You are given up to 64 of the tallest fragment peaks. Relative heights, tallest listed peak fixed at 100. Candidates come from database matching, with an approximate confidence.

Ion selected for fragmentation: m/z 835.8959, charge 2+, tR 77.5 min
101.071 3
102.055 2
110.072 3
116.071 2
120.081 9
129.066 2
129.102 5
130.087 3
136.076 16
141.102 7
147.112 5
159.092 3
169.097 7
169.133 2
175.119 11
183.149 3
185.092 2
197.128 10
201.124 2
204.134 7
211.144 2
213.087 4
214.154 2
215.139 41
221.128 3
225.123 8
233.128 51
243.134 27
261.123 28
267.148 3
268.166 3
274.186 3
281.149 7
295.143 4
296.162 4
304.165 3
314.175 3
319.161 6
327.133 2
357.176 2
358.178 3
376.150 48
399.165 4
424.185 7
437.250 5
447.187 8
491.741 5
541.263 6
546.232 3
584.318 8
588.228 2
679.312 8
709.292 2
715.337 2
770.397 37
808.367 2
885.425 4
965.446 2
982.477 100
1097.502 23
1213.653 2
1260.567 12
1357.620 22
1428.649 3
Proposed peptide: ELAPYDPDWFYVR 99%
Modifications: none; Molecular formula: C81H107N17O22; Error: -0.2 ppm; Matched intensity: 83%; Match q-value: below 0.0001; From protein: Small ribosomal subunit protein eS19A (RpS19a, P39018); Taxon: Drosophila melanogaster; Stretches of unproven order: E1-L2
Fragment assignments:
101.071 3 none
102.055 2 a1
110.072 3 none
116.071 2 none
120.081 9 imm F
129.066 2 none
129.102 5 none
130.087 3 none
136.076 16 imm Y
141.102 7 internal AP-CO
147.112 5 none
159.092 3 imm W
169.097 7 internal AP
169.133 2 none
175.119 11 y1
183.149 3 none
185.092 2 internal DP-CO
197.128 10 none
201.124 2 none
204.134 7 none
211.144 2 none
213.087 4 internal DP
214.154 2 none
215.139 41 a2
221.128 3 none
225.123 8 b2-H2O
233.128 51 internal PY-CO
243.134 27 b2
261.123 28 internal PY
267.148 3 none
268.166 3 none
274.186 3 y2
281.149 7 none
295.143 4 none
296.162 4 b3-H2O
304.165 3 none
314.175 3 none
319.161 6 none
327.133 2 none
357.176 2 none
358.178 3 none
376.150 48 internal PYD
399.165 4 internal PDW
424.185 7 none
437.250 5 y3
447.187 8 internal APYD
491.741 5 y7(2+)
541.263 6 none
546.232 3 internal PDWF
584.318 8 y4
588.228 2 internal PYDPD
679.312 8 y10(2+)
709.292 2 internal PDWFY
715.337 2 none
770.397 37 y5
808.367 2 internal PDWFYV
885.425 4 y6
965.446 2 y7-NH3
982.477 100 y7
1097.502 23 y8
1213.653 2 none
1260.567 12 y9
1357.620 22 y10
1428.649 3 y11

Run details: The biological material was derived from Drosophila melanogaster. Cleavage enzyme: trypsin. Peptides were fragmented with HCD and the spectra were recorded on Q Exactive.